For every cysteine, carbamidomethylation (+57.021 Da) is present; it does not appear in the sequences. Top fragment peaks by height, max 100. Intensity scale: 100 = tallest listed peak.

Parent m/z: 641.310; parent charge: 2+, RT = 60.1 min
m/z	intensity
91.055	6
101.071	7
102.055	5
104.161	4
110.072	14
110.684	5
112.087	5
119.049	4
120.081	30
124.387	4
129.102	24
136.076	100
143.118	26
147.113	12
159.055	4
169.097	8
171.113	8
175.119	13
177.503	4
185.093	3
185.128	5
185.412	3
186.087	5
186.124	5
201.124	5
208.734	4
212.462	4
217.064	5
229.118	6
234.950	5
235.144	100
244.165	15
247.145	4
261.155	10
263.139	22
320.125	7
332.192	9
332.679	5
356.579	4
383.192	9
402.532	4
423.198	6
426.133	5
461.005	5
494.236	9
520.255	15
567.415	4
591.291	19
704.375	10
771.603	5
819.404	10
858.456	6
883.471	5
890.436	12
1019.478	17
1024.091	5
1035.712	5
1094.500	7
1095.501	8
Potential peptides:
1. YVEADIAGMANK (secure)
Elemental formula: C55H88N14O19S; Calculated mass: 1280.6071 Da; Bond coverage: 8 of 11
Identified fragments: 102.055 immonium E, 129.102 y1-H2O, 136.076 immonium Y, 147.113 y1, 185.128 int(IA), 186.087 int(AN), 201.124 int(VE-CO), 229.118 int(VE), 235.144 a2, 261.155 y2, 263.139 b2, 332.192 y3, 520.255 y5, 591.291 y6, 704.375 y7, 890.436 y9, 1019.478 y10

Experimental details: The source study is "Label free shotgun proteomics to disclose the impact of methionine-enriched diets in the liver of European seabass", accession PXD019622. The specimen is from Dicentrarchus labrax. Recorded for this sample: material: liver; time: 85 days of feeding. Protease: trypsin. Analysis was carried out on Q Exactive.